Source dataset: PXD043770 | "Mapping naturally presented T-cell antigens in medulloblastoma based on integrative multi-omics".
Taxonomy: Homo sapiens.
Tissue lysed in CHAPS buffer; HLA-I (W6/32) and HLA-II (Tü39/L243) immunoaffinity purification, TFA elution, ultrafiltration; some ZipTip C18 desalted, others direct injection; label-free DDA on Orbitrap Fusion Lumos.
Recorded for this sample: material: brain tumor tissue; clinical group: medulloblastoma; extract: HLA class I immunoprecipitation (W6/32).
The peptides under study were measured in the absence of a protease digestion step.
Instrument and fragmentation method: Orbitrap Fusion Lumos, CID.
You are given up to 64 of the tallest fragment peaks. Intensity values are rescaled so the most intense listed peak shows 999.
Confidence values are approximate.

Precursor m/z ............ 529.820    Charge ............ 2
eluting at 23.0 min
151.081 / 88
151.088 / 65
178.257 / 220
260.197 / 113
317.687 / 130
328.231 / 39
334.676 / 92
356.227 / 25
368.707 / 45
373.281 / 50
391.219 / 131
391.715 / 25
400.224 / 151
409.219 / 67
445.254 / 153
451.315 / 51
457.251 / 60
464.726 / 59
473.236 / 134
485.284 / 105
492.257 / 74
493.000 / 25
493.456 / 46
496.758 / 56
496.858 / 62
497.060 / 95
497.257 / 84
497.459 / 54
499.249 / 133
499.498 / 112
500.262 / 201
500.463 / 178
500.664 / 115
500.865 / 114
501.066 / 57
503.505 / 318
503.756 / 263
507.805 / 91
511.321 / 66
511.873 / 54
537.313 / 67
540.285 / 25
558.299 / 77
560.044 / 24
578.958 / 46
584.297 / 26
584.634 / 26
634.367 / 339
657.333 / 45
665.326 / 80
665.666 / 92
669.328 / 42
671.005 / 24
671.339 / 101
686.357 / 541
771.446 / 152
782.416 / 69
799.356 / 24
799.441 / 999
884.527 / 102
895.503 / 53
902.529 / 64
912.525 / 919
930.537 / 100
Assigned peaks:
- y2 +LK, 260.197
- y3 +L, 373.281
- y8, 902.529
- b4, 457.251
- b5 +T, 558.299
- b6 +Q, 686.357
- b7 +L, 799.441
- b7(2+), 400.224
- b8 +L, 912.525
- y8-H2O, 884.527
- b5-H2O, 540.285
- b6-NH3, 669.328
- b6-H2O(2+), 334.676
- b7-NH3, 782.416
- b7-H2O(2+), 391.219
- b7-NH3(2+), 391.715
- b8-NH3, 895.503
- a7, 771.446
Best candidate: RQTATQLLK (prob. 99%)
Mods: none | Monoisotopic mass: 1057.6244 Da | Intensity explained: 46% | Bonds covered: 6 of 8 | Source protein: Large ribosomal subunit protein eL8 (RPL7A, P62424) | Protein's organism: Homo sapiens | Order taken from the database: Q2-A4